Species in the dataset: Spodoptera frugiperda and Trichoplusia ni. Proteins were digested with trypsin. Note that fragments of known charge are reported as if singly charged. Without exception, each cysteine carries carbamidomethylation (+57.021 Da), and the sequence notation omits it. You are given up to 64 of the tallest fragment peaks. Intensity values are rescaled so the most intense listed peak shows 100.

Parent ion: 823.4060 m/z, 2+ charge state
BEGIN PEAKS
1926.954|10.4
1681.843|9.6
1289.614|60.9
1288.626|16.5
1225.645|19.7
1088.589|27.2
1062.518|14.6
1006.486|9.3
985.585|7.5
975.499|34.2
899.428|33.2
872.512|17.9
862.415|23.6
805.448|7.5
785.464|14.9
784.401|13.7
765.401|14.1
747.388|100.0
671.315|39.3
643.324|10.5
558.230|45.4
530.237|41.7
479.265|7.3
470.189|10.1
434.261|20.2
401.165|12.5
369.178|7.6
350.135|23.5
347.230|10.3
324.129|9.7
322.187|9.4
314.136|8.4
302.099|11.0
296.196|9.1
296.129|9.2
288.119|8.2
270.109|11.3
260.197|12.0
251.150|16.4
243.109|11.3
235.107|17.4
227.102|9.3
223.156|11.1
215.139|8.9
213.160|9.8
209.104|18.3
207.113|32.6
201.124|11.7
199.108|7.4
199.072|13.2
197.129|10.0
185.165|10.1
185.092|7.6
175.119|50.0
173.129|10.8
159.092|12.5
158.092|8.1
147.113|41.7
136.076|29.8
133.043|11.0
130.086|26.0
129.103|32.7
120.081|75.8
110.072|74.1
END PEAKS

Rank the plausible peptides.
SFDAHLIDPSESSIK (near certain, 99%)

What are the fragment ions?
immonium H (110.07), immonium F (120.08), y1-H2O (129.10), y1-NH3 (130.09), y1 (147.11), internal-SI-CO (173.13), internal-PS (185.09), internal-SI (201.12), a2 (207.11), internal-AH (209.10), internal-HL-CO (223.16), b2 (235.11), internal-HL (251.15), y2 (260.20), internal-PSE (314.14), internal-AHL (322.19), internal-DAH (324.13), y3 (347.23), b3 (350.14), internal-PSES (401.17), y4 (434.26), internal-HLID (479.27), a5 (530.24), b5 (558.23), a6 (643.32), b6 (671.32), y7 (747.39), b7 (784.40), y8 (862.42), b8 (899.43), y9 (975.50), y10 (1088.59), y11 (1225.65)

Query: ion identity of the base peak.
The ion at m/z 747.388 is y7, corresponding to the last 7 residues (PSESSIK), charge 1+.

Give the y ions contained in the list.
y1, y2, y3, y4, y7, y8, y9, y10 and y11.

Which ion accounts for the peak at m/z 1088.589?
The signal at m/z 1088.589 corresponds to y10, namely the last 10 residues (LIDPSESSIK), charge 1+.